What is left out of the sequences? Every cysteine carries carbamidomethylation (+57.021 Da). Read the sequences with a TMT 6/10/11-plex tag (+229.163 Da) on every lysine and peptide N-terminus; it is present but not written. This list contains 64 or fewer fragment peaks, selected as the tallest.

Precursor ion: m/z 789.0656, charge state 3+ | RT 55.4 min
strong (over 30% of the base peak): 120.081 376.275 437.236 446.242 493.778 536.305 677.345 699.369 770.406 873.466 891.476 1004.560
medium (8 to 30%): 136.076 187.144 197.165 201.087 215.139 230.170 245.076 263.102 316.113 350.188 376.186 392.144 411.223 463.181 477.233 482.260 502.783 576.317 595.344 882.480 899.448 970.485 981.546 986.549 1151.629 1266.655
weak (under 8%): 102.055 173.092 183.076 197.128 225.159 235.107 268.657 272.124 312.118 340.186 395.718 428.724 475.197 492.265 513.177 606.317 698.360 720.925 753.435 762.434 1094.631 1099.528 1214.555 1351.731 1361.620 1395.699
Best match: FDNAITIFDEAEAYCK
P(correct): 0.99
Modifications: only the fixed ones; Chemical formula: C101[13C]8H163N21[15N]2O33S; Monoisotopic mass: 2364.1713 Da; Precursor mass error: +1.5 ppm; Bonds covered: 12 of 15; Order not shown by the fragments: F1-D2, N3-A4, I5-T6
Ion assignments:
  376.28 y(1)
  536.31 y(2)
  268.66 y(2)²⁺
  699.37 y(3)
  350.19 y(3)²⁺
  770.41 y(4)
  899.45 y(5)
  970.49 y(6)
  1099.53 y(7)
  1214.56 y(8)
  1361.62 y(9)
  492.27 b(2)
  677.35 b(4)
  891.48 b(6)
  1004.56 b(7)
  1151.63 b(8)
  1266.66 b(9)
  1395.70 b(10)
  477.23 y(6)-NH3²⁺
  873.47 b(6)-H2O
  986.55 b(7)-H2O
  173.09 int. EA-CO
  183.08 int. EA-H2O
  187.14 int. IT-CO
  197.13 int. IT-H2O
  201.09 int. EA
  215.14 int. IT
  235.11 int. AY
  245.08 int. DE
  263.10 int. FD
  272.12 int. AEA
  316.11 int. DEA
  376.19 int. IFD
  392.14 int. FDE
  463.18 int. FDEA
  102.06 E immonium
  120.08 F immonium
  136.08 Y immonium
  230.17 whole tag

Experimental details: This one is from Oceanidesulfovibrio marinus. Sample details: run type: fraction series; strain: CS1; material: cells. Cleavage enzyme: trypsin. Tandem mass spectra were obtained on Q Exactive Plus by means of HCD fragmentation.